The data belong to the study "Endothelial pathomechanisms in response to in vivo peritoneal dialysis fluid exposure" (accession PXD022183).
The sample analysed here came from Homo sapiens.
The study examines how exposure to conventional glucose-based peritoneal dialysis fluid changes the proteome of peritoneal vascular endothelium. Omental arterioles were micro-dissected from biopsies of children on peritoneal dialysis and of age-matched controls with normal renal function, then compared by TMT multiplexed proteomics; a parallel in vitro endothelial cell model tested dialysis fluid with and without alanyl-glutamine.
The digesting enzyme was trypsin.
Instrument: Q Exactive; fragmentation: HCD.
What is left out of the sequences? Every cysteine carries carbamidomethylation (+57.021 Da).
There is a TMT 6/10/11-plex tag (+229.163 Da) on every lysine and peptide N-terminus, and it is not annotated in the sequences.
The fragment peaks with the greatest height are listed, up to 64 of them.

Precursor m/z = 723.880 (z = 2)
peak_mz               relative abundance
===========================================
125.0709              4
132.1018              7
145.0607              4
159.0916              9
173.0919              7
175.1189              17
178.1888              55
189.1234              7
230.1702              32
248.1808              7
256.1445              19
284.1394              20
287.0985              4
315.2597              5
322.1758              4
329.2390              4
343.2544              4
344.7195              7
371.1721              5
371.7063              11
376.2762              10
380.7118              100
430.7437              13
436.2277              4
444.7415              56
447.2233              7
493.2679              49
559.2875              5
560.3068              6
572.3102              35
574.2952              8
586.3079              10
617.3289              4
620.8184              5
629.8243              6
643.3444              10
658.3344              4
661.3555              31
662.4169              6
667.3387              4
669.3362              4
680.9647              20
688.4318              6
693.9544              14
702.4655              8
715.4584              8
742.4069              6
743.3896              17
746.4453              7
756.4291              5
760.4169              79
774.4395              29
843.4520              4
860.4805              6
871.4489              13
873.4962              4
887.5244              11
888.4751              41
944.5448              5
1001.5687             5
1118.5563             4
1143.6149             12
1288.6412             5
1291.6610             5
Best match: RTASDQPWSGL [strong]
Modifications: only the fixed ones
Formula: C60[13C]4H100N17[15N]O20
Calculated mass: 1445.7466 Da
Explained intensity: 57%
Cleavages seen: 6 of 10
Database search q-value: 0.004
Precursor neutral mass: 1445.745 Da
Ions assigned: 132.1018 -> y1+, 145.0607 -> int(SG), 159.0916 -> imm W, 173.0919 -> int(TA), 189.1234 -> y2+, 230.1702 -> intact tag, 256.1445 -> int(PW-CO), 284.1394 -> int(PW), 371.1721 -> int(PWS), 371.7063 -> b5-H2O++, 380.7118 -> b5++, 436.2277 -> b6-NH3++, 444.7415 -> b6++, 493.2679 -> b7++, 559.2875 -> y5+, 586.3079 -> b8++, 620.8184 -> b9-H2O++, 629.8243 -> b9++, 658.3344 -> b10++, 669.3362 -> y6-H2O+, 742.4069 -> b5-H2O+, 743.3896 -> b5-NH3+, 760.4169 -> b5+, 860.4805 -> a6+, 871.4489 -> b6-NH3+, 888.4751 -> b6+